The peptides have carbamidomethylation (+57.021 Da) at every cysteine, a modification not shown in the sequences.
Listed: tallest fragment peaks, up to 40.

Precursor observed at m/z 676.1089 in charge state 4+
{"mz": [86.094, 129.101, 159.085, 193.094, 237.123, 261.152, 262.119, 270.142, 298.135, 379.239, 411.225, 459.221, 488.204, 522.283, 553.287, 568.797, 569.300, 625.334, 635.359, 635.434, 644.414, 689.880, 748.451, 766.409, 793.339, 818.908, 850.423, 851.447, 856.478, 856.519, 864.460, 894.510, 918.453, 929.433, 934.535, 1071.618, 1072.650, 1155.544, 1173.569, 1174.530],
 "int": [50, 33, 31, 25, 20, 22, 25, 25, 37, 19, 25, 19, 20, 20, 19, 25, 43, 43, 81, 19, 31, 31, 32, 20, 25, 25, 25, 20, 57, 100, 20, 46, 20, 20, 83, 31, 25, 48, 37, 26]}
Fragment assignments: 261.152 y2 | 522.283 y4 | 635.359 y5 | 748.451 y6 | 934.535 y7 | 1173.569 b10 | 1155.544 b10-H2O | 818.908 b15-H2O^2+ | 193.094 a2 | 86.094 Imm-L/I
Peptide call: GYTIHWDQTAPAELAIWLINFNK (good, 90%)
Modifications: none
Calculated monoisotopic mass: 2700.3700 Da
Bond coverage: 6 of 22
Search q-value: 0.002
Order taken from the database: G1-A10, P11-I16, N20-F21, N22-K23

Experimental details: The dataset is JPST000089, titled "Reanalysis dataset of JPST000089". Biological source: Homo sapiens. Recorded for this sample: strain: TIG-120; material: dermal fibroblast cells. The peptides result from digestion with trypsin. Instrument used: TripleTOF 5600.